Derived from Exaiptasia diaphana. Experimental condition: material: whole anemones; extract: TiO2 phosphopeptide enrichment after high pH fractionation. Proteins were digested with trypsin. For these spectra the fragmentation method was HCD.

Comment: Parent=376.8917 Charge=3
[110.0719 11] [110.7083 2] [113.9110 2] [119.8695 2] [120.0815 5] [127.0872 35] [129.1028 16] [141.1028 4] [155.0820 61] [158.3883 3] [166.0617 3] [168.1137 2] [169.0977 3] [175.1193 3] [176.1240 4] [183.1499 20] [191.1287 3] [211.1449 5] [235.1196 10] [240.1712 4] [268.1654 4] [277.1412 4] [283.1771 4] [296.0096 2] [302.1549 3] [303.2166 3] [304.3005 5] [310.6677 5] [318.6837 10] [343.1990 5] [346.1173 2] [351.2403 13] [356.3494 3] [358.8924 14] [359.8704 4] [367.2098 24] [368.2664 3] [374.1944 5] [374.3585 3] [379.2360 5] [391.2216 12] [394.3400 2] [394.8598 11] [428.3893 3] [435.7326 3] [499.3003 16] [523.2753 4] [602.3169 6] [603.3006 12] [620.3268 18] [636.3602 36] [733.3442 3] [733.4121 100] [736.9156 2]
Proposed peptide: KGPIPHRPNL
Reliability: almost certain
Modified residues: none
Molecular formula: C51H85N17O12
Theoretical neutral mass: 1127.6564 Da
Precursor error: -2.7 ppm
Intensity explained: 43%
Species: Exaiptasia diaphana
Neutral mass: 1127.653 Da
Residues the ladder does not order: K1-P3, P8-L10
Peak annotations: 110.0719 imm H, 168.1137 b2-H2O, 169.0977 b2-NH3, 268.1654 internal GPI, 283.1771 b3, 318.6837 y5^2, 343.1990 y3, 367.2098 y6^2, 379.2360 b4-NH3, 391.2216 internal PHR, 499.3003 y4, 602.3169 internal PHRPN, 636.3602 y5, 733.4121 y6